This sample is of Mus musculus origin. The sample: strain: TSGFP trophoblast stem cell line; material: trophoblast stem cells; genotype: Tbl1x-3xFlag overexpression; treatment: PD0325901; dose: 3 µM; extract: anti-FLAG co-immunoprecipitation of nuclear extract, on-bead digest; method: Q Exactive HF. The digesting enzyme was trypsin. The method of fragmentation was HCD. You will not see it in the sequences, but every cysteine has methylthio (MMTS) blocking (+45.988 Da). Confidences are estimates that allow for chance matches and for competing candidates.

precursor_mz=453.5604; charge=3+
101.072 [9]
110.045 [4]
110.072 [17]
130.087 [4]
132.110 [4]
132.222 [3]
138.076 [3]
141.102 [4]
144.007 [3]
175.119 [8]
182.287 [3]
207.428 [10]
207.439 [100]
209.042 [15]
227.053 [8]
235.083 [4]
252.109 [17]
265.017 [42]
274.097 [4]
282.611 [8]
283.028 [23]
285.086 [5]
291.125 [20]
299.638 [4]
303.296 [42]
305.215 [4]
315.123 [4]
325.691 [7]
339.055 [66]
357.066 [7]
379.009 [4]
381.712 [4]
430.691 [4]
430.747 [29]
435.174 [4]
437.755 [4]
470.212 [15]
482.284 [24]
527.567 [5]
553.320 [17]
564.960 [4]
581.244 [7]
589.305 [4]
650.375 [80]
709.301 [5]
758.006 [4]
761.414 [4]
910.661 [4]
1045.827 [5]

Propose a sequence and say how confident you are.
NHSNQQPAGHLR
Reliability: 0.99
Alternative assignments: none found

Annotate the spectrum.
175.12 (y1), 482.28 (y4), 553.32 (y5), 650.38 (y6), 325.69 (y6++), 252.11 (b2), 581.24 (b5), 291.13 (b5++), 709.30 (b6), 761.41 (y7-NH3), 235.08 (b2-NH3), 435.17 (b4-H2O), 282.61 (b5-NH3++), 430.69 (b8-NH3++), 101.07 (Imm-Q), 110.07 (Imm-H)

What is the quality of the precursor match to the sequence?
Expected m/z 453.5606; deviation -0.4 ppm.